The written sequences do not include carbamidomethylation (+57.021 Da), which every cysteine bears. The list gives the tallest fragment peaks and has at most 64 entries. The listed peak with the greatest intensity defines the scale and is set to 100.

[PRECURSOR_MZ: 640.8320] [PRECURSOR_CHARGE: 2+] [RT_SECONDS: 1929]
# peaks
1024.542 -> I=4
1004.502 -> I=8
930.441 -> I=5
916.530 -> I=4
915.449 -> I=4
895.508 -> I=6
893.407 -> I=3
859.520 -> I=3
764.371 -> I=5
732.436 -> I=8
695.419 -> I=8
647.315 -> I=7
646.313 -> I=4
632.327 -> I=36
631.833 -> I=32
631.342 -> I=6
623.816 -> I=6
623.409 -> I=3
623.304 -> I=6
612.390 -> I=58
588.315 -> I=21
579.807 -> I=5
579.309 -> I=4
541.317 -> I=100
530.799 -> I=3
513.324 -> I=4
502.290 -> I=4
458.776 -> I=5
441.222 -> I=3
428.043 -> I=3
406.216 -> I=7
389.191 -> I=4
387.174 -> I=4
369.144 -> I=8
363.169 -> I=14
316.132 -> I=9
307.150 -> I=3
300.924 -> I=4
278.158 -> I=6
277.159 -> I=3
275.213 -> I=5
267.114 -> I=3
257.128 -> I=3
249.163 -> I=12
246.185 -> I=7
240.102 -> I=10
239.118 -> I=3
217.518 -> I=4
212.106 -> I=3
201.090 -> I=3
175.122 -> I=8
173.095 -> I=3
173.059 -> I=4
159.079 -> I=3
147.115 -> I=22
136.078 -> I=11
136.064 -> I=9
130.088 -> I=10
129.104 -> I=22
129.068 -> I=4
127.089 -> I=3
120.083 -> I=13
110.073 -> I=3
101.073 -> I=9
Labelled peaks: a1 = 101.073 | y1-18 = 129.104 | y1-17 = 130.088 | immonium Y = 136.078 | y1 = 147.115 | b2-18 = 239.118 | b2-17 = 240.102 | b2 = 257.128 | y2 = 275.213 | b3-17 = 369.144 | p-18(2+) = 631.833 | p-17(2+) = 632.327 | y6 = 732.436 | y7 = 895.508 | y8 = 1024.542
Sequences that fit:
1. QQEYSEQLKK - likely, 65%

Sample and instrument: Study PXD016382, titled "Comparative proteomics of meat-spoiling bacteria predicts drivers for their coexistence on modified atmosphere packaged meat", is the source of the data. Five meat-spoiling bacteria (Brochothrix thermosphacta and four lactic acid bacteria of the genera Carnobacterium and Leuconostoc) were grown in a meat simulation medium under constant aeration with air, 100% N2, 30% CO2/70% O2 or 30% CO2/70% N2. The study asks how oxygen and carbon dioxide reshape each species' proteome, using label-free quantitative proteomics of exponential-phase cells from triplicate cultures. Sample conditions: material: bacterial cells; medium: meat simulation medium; time: exponential growth phase. The digestion used trypsin. How were the spectra acquired? On Q Exactive HF-X, using HCD.